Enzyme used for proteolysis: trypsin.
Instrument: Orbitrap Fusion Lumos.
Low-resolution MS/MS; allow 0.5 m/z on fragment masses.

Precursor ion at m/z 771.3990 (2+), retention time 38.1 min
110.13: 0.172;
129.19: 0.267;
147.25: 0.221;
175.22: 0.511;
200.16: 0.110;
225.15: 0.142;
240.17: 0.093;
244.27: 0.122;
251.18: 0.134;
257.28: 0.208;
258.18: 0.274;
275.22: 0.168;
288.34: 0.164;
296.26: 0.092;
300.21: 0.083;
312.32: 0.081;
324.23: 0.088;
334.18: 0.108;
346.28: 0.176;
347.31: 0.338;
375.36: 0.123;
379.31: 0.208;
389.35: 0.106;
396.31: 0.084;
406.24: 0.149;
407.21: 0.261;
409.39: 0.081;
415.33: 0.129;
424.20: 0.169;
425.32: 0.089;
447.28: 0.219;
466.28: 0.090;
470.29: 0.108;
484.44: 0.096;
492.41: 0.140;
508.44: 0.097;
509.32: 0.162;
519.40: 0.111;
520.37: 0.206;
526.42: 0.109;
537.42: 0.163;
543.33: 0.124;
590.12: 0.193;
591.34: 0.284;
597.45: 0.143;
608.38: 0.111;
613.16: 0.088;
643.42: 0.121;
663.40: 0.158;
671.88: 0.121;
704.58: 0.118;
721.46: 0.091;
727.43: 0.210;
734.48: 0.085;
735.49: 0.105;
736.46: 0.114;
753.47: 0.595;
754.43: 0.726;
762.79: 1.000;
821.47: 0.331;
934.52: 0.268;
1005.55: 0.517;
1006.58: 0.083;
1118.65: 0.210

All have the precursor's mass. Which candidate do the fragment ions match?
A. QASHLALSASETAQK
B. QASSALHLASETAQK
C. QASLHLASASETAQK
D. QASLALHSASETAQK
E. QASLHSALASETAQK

A, that is, QASHLALSASETAQK.

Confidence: 0.99
Identified fragments: 110.13: imm H | 129.19: y1-H2O | 147.25: y1 | 200.16: b2 | 257.28: y2-H2O | 258.18: y2-NH3 | 275.22: y2 | 346.28: y3 | 406.24: b4-H2O | 407.21: b4-NH3 | 424.20: b4 | 447.28: y4 | 509.32: a5 | 519.40: b5-H2O | 520.37: b5-NH3 | 537.42: b5 | 591.34: b6-NH3 | 608.38: b6 | 663.40: y6 | 671.88: y13(2+) | 721.46: b7 | 734.48: y7 | 762.79: p-H2O(2+) | 821.47: y8 | 934.52: y9 | 1005.55: y10 | 1006.58: y10 iso1 | 1118.65: y11